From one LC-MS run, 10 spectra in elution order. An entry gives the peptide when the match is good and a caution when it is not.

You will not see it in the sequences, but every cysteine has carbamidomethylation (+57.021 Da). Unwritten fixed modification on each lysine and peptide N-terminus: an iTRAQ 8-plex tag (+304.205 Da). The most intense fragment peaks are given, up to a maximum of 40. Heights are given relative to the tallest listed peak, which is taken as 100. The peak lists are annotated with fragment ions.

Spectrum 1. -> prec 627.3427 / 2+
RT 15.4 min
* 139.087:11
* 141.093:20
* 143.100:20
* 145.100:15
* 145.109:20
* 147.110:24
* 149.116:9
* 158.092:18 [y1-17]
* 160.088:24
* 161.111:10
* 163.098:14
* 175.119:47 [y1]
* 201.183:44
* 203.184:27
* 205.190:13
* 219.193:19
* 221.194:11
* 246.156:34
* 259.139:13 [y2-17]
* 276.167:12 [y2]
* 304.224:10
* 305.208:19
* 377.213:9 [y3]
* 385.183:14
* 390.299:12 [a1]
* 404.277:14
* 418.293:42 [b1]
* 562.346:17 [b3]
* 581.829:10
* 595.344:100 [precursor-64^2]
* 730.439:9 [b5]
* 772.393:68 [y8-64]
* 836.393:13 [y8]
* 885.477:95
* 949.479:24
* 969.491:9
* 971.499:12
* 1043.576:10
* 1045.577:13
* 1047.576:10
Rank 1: LGSPAM(ox)TTR 99%
Modifications: oxidation on M6 | Chemical formula: C45[13C]7H92N15[15N]O17S | Cleavages seen: 6 of 8 | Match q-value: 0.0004

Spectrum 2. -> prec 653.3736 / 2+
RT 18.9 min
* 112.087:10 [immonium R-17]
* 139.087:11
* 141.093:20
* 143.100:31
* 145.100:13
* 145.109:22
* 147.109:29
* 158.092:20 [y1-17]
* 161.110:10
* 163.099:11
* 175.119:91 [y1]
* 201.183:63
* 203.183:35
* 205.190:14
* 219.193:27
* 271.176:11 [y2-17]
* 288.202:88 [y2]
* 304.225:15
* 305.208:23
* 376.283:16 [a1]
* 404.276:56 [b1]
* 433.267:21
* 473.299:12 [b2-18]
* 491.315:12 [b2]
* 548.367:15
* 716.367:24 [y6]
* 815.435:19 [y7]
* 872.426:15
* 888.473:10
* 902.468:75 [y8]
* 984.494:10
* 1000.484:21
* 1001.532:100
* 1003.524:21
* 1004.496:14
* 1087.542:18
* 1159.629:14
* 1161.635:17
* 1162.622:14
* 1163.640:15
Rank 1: VSVGQNEIR 99%
Modifications: only the fixed ones | Chemical formula: C48[13C]7H96N17[15N]O18 | Cleavages seen: 5 of 8 | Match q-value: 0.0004

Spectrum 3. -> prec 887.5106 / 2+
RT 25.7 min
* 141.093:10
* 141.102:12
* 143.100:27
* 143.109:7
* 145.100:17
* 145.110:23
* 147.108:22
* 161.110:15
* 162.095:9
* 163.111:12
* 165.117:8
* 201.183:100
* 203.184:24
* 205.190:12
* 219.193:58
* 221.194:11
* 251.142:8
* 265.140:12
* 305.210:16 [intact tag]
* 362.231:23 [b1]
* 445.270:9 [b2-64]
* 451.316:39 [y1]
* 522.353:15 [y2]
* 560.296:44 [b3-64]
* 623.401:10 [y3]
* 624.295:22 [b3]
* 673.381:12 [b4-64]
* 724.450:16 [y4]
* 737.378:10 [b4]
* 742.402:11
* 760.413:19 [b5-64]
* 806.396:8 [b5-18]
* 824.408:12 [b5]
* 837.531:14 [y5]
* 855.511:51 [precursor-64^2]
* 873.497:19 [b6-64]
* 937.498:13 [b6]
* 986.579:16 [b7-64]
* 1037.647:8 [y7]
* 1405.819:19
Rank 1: GM(ox)DISIITTAK 99%
Modifications: oxidation on M2 | Chemical formula: C63[13C]14H136N18[15N]2O24S | Cleavages seen: 9 of 10 | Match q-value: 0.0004

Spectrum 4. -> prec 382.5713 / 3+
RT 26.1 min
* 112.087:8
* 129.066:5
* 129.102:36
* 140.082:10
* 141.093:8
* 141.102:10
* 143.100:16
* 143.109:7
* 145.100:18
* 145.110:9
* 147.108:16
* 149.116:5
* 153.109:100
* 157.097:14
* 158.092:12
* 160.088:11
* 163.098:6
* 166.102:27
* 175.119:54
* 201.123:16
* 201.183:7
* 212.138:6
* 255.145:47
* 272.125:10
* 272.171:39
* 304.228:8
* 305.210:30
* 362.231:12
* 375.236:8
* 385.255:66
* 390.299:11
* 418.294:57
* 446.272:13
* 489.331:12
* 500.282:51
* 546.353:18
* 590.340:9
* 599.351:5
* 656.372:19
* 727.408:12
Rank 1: no peptide assigned

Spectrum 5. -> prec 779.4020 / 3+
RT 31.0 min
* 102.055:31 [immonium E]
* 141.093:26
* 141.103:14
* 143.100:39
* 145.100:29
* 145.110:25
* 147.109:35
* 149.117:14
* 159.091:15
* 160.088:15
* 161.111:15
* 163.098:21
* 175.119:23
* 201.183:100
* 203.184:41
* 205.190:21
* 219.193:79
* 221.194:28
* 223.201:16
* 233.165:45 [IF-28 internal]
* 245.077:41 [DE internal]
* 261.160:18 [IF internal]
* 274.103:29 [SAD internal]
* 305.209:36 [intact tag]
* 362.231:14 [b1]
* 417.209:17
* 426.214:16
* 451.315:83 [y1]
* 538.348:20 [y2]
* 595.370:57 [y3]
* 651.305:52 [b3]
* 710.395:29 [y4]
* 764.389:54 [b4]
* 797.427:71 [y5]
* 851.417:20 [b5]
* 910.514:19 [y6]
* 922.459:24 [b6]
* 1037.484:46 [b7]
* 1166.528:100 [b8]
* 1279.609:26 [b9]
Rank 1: GCEISADEIFISDGSK 99%
Modifications: only the fixed ones | Chemical formula: C86[13C]14H162N24[15N]2O35S | Cleavages seen: 14 of 15 | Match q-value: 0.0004

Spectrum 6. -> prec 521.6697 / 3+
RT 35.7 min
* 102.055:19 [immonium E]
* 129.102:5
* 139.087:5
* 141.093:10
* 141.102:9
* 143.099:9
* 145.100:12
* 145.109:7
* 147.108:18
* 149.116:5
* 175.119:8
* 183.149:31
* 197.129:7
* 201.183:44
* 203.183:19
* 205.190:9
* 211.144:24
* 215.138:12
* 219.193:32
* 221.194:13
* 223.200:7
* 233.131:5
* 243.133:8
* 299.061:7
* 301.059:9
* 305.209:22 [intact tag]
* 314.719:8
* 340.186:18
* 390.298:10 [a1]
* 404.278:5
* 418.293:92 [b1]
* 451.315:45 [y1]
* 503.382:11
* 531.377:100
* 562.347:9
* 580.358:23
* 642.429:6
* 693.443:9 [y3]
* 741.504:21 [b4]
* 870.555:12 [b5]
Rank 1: LPILEELK 40% or IPILEELK 40% or LPILELEK 15%

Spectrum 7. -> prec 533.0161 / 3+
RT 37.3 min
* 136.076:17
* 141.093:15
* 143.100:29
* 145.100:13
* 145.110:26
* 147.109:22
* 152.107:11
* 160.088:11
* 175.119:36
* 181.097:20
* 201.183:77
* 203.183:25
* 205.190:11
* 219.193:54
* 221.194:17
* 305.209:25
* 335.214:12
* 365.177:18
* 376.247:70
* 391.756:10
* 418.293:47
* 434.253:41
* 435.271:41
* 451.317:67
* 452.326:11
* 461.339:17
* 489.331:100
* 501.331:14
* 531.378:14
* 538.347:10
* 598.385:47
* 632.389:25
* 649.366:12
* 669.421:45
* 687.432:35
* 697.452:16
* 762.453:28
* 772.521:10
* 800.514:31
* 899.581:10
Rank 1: no peptide assigned

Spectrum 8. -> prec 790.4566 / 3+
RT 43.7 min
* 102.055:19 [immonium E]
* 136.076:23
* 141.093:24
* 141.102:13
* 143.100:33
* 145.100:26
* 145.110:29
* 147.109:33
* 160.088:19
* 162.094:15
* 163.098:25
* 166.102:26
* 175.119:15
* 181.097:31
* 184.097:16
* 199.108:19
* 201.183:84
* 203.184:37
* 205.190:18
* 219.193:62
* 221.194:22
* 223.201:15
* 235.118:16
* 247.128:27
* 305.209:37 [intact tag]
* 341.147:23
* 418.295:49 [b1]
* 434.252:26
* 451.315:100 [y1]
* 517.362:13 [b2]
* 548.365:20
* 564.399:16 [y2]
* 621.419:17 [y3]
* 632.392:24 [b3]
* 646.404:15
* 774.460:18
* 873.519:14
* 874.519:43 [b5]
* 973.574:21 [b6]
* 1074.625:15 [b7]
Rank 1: LVDLEVTPTVFETGIK 90%
Modifications: only the fixed ones | Chemical formula: C95[13C]14H181N23[15N]2O32 | Cleavages seen: 9 of 15 | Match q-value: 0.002

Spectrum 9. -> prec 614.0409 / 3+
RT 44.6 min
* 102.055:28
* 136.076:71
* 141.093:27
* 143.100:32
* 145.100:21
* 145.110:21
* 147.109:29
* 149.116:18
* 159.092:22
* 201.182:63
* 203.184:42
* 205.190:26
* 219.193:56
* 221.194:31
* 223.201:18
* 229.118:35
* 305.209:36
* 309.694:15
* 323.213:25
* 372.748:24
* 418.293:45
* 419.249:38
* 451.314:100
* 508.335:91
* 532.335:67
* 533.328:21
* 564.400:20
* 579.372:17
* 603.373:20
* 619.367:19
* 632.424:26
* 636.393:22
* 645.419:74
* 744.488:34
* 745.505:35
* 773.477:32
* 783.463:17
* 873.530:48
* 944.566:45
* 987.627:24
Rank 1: not identified

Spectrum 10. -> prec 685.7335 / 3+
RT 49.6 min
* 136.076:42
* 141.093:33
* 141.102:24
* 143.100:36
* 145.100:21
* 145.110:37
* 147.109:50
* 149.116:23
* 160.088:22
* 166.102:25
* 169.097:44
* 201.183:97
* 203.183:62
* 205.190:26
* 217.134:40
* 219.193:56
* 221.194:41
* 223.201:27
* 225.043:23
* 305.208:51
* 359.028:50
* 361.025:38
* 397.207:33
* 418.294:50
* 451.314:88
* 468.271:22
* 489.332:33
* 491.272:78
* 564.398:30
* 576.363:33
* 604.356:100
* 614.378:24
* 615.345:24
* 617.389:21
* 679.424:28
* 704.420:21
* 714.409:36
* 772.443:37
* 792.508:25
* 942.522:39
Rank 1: no reliable match

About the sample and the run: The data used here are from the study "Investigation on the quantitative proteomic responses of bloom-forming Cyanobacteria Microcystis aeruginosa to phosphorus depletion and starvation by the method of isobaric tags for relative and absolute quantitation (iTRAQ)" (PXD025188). organism=Microcystis aeruginosa. The sample: strain: FACHB-905; material: cells; medium: BG-11 with varied phosphorus; time: 7 days; mixed conditions: phosphorus 5.4 mg/L (2 replicates), 0.054 mg/L (3 replicates), 0 mg/L (3 replicates); fraction: SCX fraction 5. The peptides come from proteins digested with trypsin. Recorded with HCD fragmentation (instrument: Q Exactive HF).